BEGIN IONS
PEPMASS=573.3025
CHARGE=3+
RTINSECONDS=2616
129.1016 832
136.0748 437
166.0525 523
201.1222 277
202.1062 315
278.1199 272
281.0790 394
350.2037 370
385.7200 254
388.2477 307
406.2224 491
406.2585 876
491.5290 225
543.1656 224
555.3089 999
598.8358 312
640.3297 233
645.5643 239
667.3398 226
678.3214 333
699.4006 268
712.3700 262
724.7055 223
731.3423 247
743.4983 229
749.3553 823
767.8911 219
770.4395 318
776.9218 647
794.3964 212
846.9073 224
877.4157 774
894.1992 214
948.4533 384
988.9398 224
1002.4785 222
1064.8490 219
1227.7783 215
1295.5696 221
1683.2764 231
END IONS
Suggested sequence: LSKELQAAQARLGADM[+15.9949]
Match confidence: almost certain
Other contenders: none found
Molecular formula: C71H124N22O25S | Calculated monoisotopic mass: 1716.8829 Da | Precursor error: +1.6 ppm | Explained intensity: 42% | Cleavages seen: 9 of 15 | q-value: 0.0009 | Source protein: Apolipoprotein E (APOE, P02649) | Taxon: Homo sapiens | Order taken from the database: L1-S2, K3-Q6, L12-A14
Interpreted peaks:
749.36  y7
877.42  y8
776.92  b15^2
166.05  y1
281.08  y2
948.45  y9
350.20  b6^2
678.32  y6
770.44  b7
598.84  b11^2
201.12  b2
699.40  b6
385.72  b7^2
731.34  y7-H2O
794.40  y15-NH3^2

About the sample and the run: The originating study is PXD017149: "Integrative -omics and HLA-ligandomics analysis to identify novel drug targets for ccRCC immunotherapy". The specimen is from Homo sapiens. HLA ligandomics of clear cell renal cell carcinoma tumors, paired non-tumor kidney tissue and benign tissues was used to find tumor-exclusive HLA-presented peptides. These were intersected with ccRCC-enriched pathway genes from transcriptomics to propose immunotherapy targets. Sample conditions: material: tumor tissue; clinical group: clear cell renal cell carcinoma; extract: HLA class II peptides (Tü39 and L243 immunoprecipitation). The peptides were analyzed without enzymatic digestion. How were the spectra acquired? On LTQ Orbitrap, using HCD.